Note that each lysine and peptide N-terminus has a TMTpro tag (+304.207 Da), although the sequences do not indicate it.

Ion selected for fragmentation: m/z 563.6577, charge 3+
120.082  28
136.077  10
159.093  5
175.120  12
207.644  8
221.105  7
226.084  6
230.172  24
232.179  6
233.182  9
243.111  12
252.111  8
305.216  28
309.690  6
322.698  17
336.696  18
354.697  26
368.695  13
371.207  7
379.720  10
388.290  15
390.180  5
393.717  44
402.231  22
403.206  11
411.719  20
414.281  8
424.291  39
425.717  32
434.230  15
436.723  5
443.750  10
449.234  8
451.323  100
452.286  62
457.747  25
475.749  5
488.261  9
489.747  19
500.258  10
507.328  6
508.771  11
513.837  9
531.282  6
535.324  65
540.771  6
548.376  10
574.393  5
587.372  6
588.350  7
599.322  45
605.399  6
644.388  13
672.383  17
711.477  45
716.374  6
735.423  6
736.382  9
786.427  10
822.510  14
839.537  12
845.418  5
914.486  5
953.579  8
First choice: FM[Oxidation]HNQFLK - firm
Mods: oxidation on M2
Calculated monoisotopic mass: 1687.9365 Da
Cleavages seen: 6 of 7
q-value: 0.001
From protein: MAP kinase-activating death domain protein (Madd, Q80U28)
Organism: Mus musculus
Stretches of unproven order: F6-L7
Peak assignments: 120.08 = imm F | 243.11 = internal-NQ | 252.11 = internal-HN | 305.22 = whole tag | 368.70 = b3++ | 390.18 = internal-NQF | 424.29 = a1 | 425.72 = b4++ | 451.32 = y1 | 452.29 = b1 | 489.75 = b5++ | 535.32 = b2-CH4SO | 599.32 = b2 | 672.38 = b3-CH4SO | 711.48 = y3 | 736.38 = b3 | 786.43 = b4-CH4SO | 822.51 = y4-NH3 | 839.54 = y4 | 914.49 = b5-CH4SO | 953.58 = y5

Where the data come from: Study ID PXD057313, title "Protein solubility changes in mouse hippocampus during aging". The specimen is from Mus musculus. Recorded for this sample: run type: fraction series; material: hippocampus; fraction: 20. Enzyme used for proteolysis: trypsin. The mass spectrometer used was Orbitrap Exploris 480, with HCD as the fragmentation method.